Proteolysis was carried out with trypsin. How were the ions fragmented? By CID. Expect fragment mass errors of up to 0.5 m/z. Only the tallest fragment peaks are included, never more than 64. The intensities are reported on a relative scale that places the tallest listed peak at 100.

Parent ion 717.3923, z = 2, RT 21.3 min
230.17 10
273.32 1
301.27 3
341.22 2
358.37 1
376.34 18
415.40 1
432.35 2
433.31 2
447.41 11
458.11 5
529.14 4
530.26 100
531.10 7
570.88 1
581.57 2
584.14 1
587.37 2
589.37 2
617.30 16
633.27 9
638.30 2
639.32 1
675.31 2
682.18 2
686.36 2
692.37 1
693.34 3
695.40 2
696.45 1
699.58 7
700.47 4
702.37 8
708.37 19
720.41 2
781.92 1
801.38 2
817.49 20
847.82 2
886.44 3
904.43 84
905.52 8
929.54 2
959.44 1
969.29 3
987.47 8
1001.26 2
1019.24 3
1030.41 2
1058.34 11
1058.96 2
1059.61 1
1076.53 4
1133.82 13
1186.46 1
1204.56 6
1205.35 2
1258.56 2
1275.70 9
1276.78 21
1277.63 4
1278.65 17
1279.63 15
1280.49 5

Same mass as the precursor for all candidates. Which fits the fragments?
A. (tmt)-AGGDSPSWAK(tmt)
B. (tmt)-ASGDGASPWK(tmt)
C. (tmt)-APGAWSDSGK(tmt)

Which one? A, (tmt)-AGGDSPSWAK(tmt). The counts of b and y ions that match are 17 for A, 6 for B and 6 for C.

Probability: 0.99
Explained peaks:
y1	376.34
y2	447.41
y3	633.27
y5	817.49
y6	904.43
y8	1076.53
y9	1133.82
b1	301.27
b4	530.26
b5	617.30
b7	801.38
b8	987.47
b9	1058.34
y4-H2O	702.37
y6-H2O	886.44
b2-NH3	341.22
b8-H2O	969.29
a9	1030.41
precursor-H2O 2+	708.37
b4 iso1	531.10
y6 iso1	905.52